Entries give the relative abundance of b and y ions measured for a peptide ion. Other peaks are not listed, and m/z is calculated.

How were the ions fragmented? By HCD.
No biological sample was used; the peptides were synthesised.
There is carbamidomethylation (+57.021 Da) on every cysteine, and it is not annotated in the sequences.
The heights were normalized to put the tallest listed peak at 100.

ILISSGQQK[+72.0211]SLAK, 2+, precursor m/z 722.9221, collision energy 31
147.11 30 y1
218.15 12 y2
227.18 100 b2
331.23 4 y3
340.26 6 b3
418.27 15 y4
427.29 5 b4
437.75 2 y7++
509.78 4 y9++
514.29 1 b9++
553.30 6 y10++
571.34 1 b6
609.84 4 y11++
618.38 8 y5
666.38 1 y12++
746.44 9 y6
827.46 2 b8
874.50 5 y7
931.52 26 y8
1018.55 26 y9
1105.58 62 y10
1218.67 34 y11
1331.75 3 y12

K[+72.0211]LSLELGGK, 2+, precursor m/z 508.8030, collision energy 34
147.11 14 y1
204.13 1 y2
261.16 26 y3
314.21 20 b2
322.19 1 b5++
352.20 1 y7++
374.24 20 y4
408.74 2 y8++
503.28 21 y5
514.32 21 b4
616.37 1 y6
643.37 16 b5
703.40 100 y7
756.45 3 b6
816.48 30 y8
870.49 1 b8

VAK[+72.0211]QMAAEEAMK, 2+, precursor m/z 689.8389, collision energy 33
147.11 29 y1
171.11 16 b2
278.15 15 y2
349.19 23 y3
371.23 65 b3
451.23 2 b8++
478.23 18 y4
499.29 8 b4
604.79 17 y10++
607.28 18 y5
630.33 3 b5
678.31 37 y6
749.35 65 y7
772.40 2 b7
880.39 100 y8
1008.45 65 y9
1030.49 2 b9
1208.56 25 y10
1279.60 9 y11

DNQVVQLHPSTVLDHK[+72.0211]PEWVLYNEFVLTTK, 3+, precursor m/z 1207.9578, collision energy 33
147.11 28 y1
230.08 18 b2
248.16 22 y2
349.21 24 y3
358.14 100 b3
457.20 51 b4
462.29 44 y4
556.27 15 b5
934.47 65 b8
942.48 25 b16++
1114.58 21 y9
1227.66 28 y10
1344.70 35 y22++
1546.79 30 b14
1738.91 54 y14

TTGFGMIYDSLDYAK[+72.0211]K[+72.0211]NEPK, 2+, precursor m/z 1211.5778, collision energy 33
147.11 24 y1
244.17 83 y2
407.19 16 b4
487.25 52 y4
595.25 24 b6
687.37 100 y5
887.48 83 y6
958.52 49 y7
1121.58 86 y8
1236.61 88 y9
1349.69 31 y10
1436.73 96 y11
1551.75 77 y12
1714.82 99 y13
1827.90 25 y14

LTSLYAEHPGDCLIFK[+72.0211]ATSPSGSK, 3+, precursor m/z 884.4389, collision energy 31
147.11 16 y1
215.14 53 b2
234.14 3 y2
238.13 2 y5++
291.17 11 y3
302.17 14 b3
332.17 6 y7++
378.20 8 y4
415.26 11 b4
458.23 8 b8++
467.75 6 y9++
475.25 71 y5
541.28 7 y10++
562.28 36 y6
578.32 7 b5
649.36 2 b6
663.33 62 y7
734.37 100 y8
778.40 7 b7
915.46 13 b8
934.48 47 y9
994.99 4 b17++
1001.98 4 y18++
1069.53 1 b10
1081.55 75 y10
1089.03 1 b19++
1119.03 2 y20++
1184.56 5 b11
1194.64 8 y11
1219.09 14 y22++
1253.10 3 b23++
1307.72 5 y12
1582.78 1 y14
1639.80 2 y15

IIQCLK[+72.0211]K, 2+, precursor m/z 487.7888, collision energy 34
147.11 47 y1
227.18 25 b2
347.23 100 y2
355.23 4 b3
460.31 31 y3
515.26 5 b4

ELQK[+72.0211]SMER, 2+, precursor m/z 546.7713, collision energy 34
175.12 43 y1
243.13 4 b2
304.16 16 y2
361.68 4 y5++
371.19 3 b3
425.71 3 y6++
435.20 20 y3
482.25 2 y7++
522.23 100 y4
722.35 72 y5
850.41 50 y6
963.49 3 y7

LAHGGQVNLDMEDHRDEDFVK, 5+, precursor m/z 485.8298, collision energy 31
147.11 54 y1
185.13 3 b2
197.13 10 y3++
246.18 15 y2
282.65 2 b6++
322.19 10 b3
332.18 9 b7++
393.25 26 y3
454.73 14 y7++
474.21 14 y11+++
512.55 24 y12+++
523.26 70 y8++
550.25 12 y13+++
564.29 96 b6
568.78 6 b11++
580.77 20 y9++
621.28 7 y15+++
633.30 4 b12++
637.32 9 y5
645.29 39 y10++
663.36 25 b7
710.81 45 y11++
752.35 6 y6
768.33 100 y12++
777.40 17 b8
824.87 14 y13++
881.89 19 y14++

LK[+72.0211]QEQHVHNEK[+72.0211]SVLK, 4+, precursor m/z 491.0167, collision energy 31
147.11 100 y1
260.20 18 y2
314.21 14 b2
323.71 2 y5++
350.19 3 b5++
358.19 5 b8+++
359.27 6 y3
396.20 4 b9+++
418.72 2 b6++
421.57 1 y10+++
439.22 5 b10+++
442.27 9 b3
445.25 3 y7++
446.30 27 y4
464.25 6 y11+++
468.25 3 b7++
513.78 1 y8++
536.78 7 b8++
549.95 6 y13+++
563.32 8 y9++
567.96 1 b13+++
571.31 8 b4
605.65 4 b14+++
616.66 30 y14+++
631.85 2 y10++
646.41 11 y5
658.32 15 b10++
695.88 2 y11++
758.38 7 b11++
760.40 12 y12++
775.46 2 y6
801.90 7 b12++
824.43 6 y13++
889.50 7 y7
935.49 5 b7
1026.56 5 y8
1072.55 1 b8
1125.63 2 y9
1315.64 1 b10